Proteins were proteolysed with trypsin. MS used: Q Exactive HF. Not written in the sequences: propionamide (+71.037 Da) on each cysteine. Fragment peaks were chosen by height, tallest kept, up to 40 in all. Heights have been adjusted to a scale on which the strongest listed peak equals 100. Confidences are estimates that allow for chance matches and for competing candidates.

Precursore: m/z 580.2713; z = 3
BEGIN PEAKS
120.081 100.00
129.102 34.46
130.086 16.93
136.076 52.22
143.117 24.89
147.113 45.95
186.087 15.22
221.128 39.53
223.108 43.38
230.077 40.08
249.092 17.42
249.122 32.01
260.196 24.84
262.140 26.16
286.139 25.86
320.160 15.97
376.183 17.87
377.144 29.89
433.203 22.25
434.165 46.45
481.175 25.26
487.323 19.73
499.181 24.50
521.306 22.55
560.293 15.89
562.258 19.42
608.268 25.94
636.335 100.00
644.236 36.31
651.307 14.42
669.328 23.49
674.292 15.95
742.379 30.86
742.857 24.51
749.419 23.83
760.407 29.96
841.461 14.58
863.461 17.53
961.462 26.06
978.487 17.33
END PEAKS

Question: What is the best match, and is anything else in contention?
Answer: SYM[+15.9949]TYVDNIDNFLK (secure, 99%)

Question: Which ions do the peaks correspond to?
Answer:
immonium F	120.081
y1-H2O	129.102
y1-NH3	130.086
immonium Y	136.076
y1	147.113
a2	223.108
internal-DN	230.077
internal-M[+15.9949]T	249.092
y2	260.196
internal-DNF	377.144
b4-H2O	481.175
b4	499.181
y4	521.306
y5	636.335
b5-H2O	644.236
y6	749.419
y7	863.461
y8-NH3	961.462
y8	978.487

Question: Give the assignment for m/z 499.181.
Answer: Ion b4 is the peak at m/z 499.181: the first 4 residues (SYMT), charge 1+.

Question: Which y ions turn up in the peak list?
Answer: y1, y2, y4, y5, y6, y7 and y8.

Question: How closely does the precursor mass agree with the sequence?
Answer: A theoretical m/z of 580.2713 puts the error at 0.0 ppm.